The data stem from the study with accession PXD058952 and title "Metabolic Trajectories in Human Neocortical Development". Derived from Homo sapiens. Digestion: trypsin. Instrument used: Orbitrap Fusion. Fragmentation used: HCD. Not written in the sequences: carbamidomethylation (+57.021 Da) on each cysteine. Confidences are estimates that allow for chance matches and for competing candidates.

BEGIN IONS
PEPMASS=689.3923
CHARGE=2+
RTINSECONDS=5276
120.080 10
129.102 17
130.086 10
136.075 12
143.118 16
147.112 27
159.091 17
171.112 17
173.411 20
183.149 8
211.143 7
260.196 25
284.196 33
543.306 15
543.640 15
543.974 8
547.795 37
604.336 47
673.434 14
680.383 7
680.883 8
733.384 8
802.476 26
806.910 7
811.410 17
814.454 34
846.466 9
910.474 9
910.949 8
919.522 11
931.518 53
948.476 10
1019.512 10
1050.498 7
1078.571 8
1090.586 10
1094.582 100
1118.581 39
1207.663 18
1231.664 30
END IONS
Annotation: 129.10 y1-18, 130.09 y1-17, 136.08 imm(Y), 143.12 a2, 147.11 y1, 171.11 b2, 260.20 y2, 284.20 b3, 547.80 y9^2, 604.34 y10^2, 673.43 y6, 680.38 p-18^2, 680.88 p-18^2 iso1, 802.48 y7, 931.52 y8, 1019.51 b9, 1090.59 a10, 1094.58 y9, 1118.58 b10, 1207.66 y10, 1231.66 b11
Ranked matches:
1. GLIYEETRGVLK, 0.99
Mods: none | Formula: C62H104N16O19 | Calculated monoisotopic mass: 1376.7664 Da | Precursor error: +2.7 ppm | Bonds covered: 8 of 11 | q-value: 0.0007 | Taxon: Homo sapiens | Cleavage: one end was not made by the enzyme | Stretches of unproven order: G1-L2, T7-G9